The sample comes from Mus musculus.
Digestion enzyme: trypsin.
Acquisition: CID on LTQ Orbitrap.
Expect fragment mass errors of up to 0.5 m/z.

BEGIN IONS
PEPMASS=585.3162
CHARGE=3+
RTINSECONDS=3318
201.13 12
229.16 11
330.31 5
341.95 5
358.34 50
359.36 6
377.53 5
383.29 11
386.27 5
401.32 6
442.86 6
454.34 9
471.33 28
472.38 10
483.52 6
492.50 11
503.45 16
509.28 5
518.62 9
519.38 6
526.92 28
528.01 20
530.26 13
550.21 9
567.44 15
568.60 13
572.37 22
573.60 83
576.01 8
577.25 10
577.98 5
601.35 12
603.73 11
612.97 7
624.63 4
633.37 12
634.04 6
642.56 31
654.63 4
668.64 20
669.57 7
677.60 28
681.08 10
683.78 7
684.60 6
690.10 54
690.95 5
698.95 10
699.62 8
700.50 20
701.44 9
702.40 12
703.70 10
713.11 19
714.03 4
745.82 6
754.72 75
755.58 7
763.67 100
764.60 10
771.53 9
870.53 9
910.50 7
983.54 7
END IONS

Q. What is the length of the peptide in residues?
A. The peptide is 18 residues long.

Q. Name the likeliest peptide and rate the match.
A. DITAEATPALAQTLPGGK [firm]

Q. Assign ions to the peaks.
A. {"763.67": "y16++", "690.10": "b14-H2O++", "358.34": "y4", "642.56": "b13++", "677.60": "y14++", "526.92": "y11++", "471.33": "y5", "572.37": "y6", "700.50": "y7", "713.11": "y15++", "530.26": "b5", "201.13": "a2", "702.40": "b7", "633.37": "b13-H2O++", "601.35": "b6", "229.16": "b2", "383.29": "b4-H2O", "492.50": "b10++", "577.25": "y12++", "472.38": "y5 isotope", "698.95": "b14++", "771.53": "y8", "870.53": "b9", "701.44": "y7 isotope", "454.34": "y5-NH3", "983.54": "b10", "612.97": "y13++", "442.86": "y9++", "359.36": "y4 isotope", "401.32": "b4", "386.27": "y8++", "330.31": "b3"}

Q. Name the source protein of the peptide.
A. A-kinase anchor protein 12 (Akap12, Q9WTQ5), residues 920 to 937.